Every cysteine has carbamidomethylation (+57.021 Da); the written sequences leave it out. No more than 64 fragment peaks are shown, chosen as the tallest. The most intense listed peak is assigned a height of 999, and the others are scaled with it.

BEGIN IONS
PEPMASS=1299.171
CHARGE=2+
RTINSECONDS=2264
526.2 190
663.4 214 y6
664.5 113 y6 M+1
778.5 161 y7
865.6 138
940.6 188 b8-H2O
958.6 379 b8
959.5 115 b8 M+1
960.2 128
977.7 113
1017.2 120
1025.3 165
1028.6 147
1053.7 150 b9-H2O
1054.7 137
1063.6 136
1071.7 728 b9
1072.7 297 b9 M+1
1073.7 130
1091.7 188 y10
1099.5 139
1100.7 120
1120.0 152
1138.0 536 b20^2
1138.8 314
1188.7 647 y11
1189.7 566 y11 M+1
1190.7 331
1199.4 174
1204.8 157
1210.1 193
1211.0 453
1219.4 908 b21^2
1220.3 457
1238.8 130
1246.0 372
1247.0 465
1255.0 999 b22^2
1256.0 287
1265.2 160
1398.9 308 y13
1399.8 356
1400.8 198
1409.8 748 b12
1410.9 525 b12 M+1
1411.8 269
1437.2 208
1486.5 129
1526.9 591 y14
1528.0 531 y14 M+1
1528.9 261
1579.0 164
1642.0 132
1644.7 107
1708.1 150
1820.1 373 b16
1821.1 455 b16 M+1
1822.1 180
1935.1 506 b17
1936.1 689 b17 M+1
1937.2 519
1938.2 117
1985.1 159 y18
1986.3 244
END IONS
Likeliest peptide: IEQELDTEIKPIPAEIDPELYAA
Confidence: 99%
Modifications: none
Elemental formula: C117H185N25O41
Bond coverage: 11 of 22
Protein's organism: Leishmania infantum
Observed mass: 2596.327 Da

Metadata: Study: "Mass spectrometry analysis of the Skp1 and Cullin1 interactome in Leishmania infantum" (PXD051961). Sample: Leishmania infantum. Affinity purification–mass spectrometry was used to define the interactomes of the Cullin-1-RING ligase components SKP1 and CUL1 in Leishmania infantum promastigotes. Lines expressing endogenously tagged 3xmyc-mCherry::SKP1 or 3xmyc-mCherry::CUL1 (three replicates each) were immunoprecipitated with anti-myc beads and compared to the untagged parental Cas9 T7 line (two replicates) as a negative control. Experimental condition: material: promastigote cells; genotype: 3xmyc-mCherry::CUL1 tagged; treatment: anti-myc pull-down, bait CUL1; extract: anti-myc immunoprecipitate, on-bead tryptic digest. Proteolytic enzyme: trypsin. Instrument = LTQ Orbitrap Velos; fragmentation = CID. Fragments were measured at unit resolution, so match them within 0.5 m/z.